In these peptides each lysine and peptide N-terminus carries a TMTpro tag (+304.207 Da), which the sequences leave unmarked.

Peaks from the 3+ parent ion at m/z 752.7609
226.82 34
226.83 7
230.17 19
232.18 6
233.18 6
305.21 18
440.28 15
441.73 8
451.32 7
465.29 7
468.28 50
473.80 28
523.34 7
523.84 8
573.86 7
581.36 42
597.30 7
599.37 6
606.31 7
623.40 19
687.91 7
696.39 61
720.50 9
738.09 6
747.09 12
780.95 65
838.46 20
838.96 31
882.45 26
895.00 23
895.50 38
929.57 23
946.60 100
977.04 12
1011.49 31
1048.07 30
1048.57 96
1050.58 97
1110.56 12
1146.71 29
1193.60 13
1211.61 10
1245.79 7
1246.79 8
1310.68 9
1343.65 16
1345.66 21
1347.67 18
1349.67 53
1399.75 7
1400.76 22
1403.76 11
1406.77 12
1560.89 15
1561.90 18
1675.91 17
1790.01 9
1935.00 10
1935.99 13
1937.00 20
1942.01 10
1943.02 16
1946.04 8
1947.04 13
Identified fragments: 720.50 is y3 | 946.60 is y5 | 473.80 is y5(2+) | 523.34 is y6(2+) | 1146.71 is y7 | 573.86 is y7(2+) | 1245.79 is y8 | 623.40 is y8(2+) | 687.91 is y9(2+) | 1560.89 is y11 | 780.95 is y11(2+) | 1675.91 is y12 | 838.46 is y12(2+) | 895.00 is y13(2+) | 468.28 is b1 | 581.36 is b2 | 696.39 is b3 | 882.45 is b5 | 1011.49 is b6 | 1110.56 is b7 | 1211.61 is b8 | 1310.68 is b9 | 929.57 is y5-17 | 465.29 is y5-17(2+) | 1193.60 is b8-18 | 440.28 is a1 | 747.09 is precursor-17(3+) | 305.21 is intact tag | 523.84 is y6(2+) iso1 | 838.96 is y12(2+) iso1 | 895.50 is y13(2+) iso1 | 1246.79 is y8 iso1 | 1561.90 is y11 iso1
Possible identities:
  YLN[+0.9840]GEEVTVPELKR [99%]
Modified residues: deamidation on N3
Molecular formula: C89[13C]14H168N20[15N]4O31
Calculated mass: 2255.2658 Da
Precursor error: -2.2 ppm
Matched intensity: 56%
Backbone bonds with an ion: 9 of 13
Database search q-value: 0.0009
Organism: Bdellovibrio bacteriovorus
Observed mass: 2255.261 Da

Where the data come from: Digest: trypsin. The spectra were recorded on Orbitrap Fusion Lumos.